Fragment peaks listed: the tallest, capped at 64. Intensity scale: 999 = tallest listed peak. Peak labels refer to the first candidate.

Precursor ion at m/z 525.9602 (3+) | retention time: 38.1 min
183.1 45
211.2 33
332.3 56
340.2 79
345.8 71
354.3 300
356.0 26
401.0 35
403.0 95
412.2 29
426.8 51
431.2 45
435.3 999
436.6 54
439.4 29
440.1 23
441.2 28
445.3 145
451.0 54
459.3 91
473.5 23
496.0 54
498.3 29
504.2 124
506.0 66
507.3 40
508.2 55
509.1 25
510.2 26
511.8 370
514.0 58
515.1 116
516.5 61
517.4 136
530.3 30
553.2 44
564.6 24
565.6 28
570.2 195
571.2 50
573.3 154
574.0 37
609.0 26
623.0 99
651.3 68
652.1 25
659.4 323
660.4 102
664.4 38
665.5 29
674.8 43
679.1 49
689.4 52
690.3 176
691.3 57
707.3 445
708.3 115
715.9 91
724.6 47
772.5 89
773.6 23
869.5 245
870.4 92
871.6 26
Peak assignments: y3 at 332.3; b6^2+ at 354.3; b7^2+ or y11^3+ at 403.0; y4 at 431.2; y8^2+ at 435.3; b4 at 441.2; b8^2+ at 459.3; y9^2+ at 504.2; y5 at 530.3; b5-17 at 553.2; b5 at 570.2; b5 M+1 at 571.2; b10^2+ at 573.3; b11^2+ at 623.0; b12^2+ at 651.3; y6 at 659.4; y6 M+1 at 660.4; b6-17 at 690.3; b6-17 M+1 at 691.3; b6 at 707.3; b6 M+1 at 708.3; b13^2+ at 715.9; y7 at 772.5; y7 M+1 at 773.6; y8 at 869.5; y8 M+1 at 870.4
Peptide call: (carb)-RLGAEHPIEVVGQK
How sure: 80%

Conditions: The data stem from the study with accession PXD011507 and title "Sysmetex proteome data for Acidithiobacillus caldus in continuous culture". Sample: Acidithiobacillus caldus. Sample details: strain: DSM 8584; genome: GCF_000175575.2; setting: axenic continuous culture, 38 °C; medium: Mackintosh basal salt medium with 5 mM potassium tetrathionate, pH 2.0. Digest: trypsin. Data were collected with CID fragmentation on LTQ Orbitrap Elite. Expect fragment mass errors of up to 0.5 m/z.